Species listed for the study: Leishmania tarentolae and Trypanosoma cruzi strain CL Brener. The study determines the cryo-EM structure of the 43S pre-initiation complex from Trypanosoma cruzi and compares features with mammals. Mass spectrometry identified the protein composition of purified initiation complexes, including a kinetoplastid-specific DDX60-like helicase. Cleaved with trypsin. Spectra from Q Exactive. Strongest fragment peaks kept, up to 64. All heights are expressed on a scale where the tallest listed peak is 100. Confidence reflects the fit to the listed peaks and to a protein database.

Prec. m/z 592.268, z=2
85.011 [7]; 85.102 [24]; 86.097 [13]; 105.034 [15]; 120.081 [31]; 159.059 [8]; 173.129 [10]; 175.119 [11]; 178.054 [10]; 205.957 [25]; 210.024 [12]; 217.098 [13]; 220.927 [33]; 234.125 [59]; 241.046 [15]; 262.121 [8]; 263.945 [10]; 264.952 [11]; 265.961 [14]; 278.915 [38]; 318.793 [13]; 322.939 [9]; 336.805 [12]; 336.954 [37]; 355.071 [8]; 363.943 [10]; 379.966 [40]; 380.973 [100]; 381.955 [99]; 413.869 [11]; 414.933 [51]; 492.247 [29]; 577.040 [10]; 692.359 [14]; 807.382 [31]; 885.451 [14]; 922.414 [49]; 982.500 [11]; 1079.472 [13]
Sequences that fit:
- NFDDTVTSER | 99%
PTMs: none; Molecular formula: C48H74N14O21; Theoretical neutral mass: 1182.5153 Da; Intensity explained: 25%; Bond coverage: 5 of 9; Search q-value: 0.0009; Species: Trypanosoma cruzi; Precursor neutral mass: 1182.521 Da; Order taken from the database: N1-F2, T5-V6, T7-E9
Ion assignments:
175.12: y1
492.25: y4
692.36: y6
807.38: y7
922.41: y8
262.12: b2
234.13: a2
120.08: imm F